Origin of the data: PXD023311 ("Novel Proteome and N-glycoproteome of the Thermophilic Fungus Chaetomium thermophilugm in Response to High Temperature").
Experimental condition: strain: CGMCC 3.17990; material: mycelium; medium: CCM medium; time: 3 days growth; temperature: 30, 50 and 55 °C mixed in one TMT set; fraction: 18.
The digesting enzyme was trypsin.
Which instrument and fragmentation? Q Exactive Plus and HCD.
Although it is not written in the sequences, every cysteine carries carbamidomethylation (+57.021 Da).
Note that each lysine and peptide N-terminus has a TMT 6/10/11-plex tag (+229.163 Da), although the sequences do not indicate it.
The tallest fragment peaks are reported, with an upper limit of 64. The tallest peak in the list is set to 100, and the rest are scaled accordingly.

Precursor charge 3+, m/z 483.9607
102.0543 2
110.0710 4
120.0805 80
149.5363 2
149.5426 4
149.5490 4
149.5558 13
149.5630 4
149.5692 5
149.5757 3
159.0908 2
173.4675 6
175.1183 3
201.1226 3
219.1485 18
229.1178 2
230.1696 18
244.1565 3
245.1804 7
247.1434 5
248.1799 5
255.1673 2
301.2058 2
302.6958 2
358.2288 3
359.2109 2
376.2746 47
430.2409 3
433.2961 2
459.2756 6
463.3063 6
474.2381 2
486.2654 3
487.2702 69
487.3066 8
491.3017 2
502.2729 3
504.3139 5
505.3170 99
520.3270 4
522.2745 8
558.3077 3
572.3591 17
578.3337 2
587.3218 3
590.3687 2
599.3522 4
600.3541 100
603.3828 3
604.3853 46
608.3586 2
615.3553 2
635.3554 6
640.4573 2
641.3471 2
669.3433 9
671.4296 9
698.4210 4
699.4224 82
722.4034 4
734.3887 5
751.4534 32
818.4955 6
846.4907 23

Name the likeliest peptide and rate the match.
AGEIVFVEK
Certainty: 99%

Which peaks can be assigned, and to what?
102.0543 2 imm(E)
110.0710 4 none
120.0805 80 imm(F)
149.5363 2 none
149.5426 4 none
149.5490 4 none
149.5558 13 none
149.5630 4 none
149.5692 5 none
149.5757 3 none
159.0908 2 none
173.4675 6 none
175.1183 3 none
201.1226 3 internal VE-CO
219.1485 18 internal VF-CO
229.1178 2 internal VE
230.1696 18 intact tag
244.1565 3 y2-H2O(2+)
245.1804 7 none
247.1434 5 internal VF
248.1799 5 none
255.1673 2 none
301.2058 2 b1
302.6958 2 y3(2+)
358.2288 3 b2
359.2109 2 none
376.2746 47 y1
430.2409 3 none
433.2961 2 none
459.2756 6 a3
463.3063 6 none
474.2381 2 none
486.2654 3 none
487.2702 69 b3
487.3066 8 y2-H2O
491.3017 2 none
502.2729 3 none
504.3139 5 none
505.3170 99 y2
520.3270 4 none
522.2745 8 none
558.3077 3 none
572.3591 17 a4
578.3337 2 none
587.3218 3 none
590.3687 2 none
599.3522 4 none
600.3541 100 b4
603.3828 3 none
604.3853 46 y3
608.3586 2 none
615.3553 2 none
635.3554 6 none
640.4573 2 none
641.3471 2 none
669.3433 9 none
671.4296 9 a5
698.4210 4 none
699.4224 82 b5
722.4034 4 none
734.3887 5 none
751.4534 32 y4
818.4955 6 a6
846.4907 23 b6

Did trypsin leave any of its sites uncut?
No, none.

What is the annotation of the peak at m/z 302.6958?
m/z 302.6958 is labelled y3(2+), which refers to the last 3 residues (VEK), charge 2+.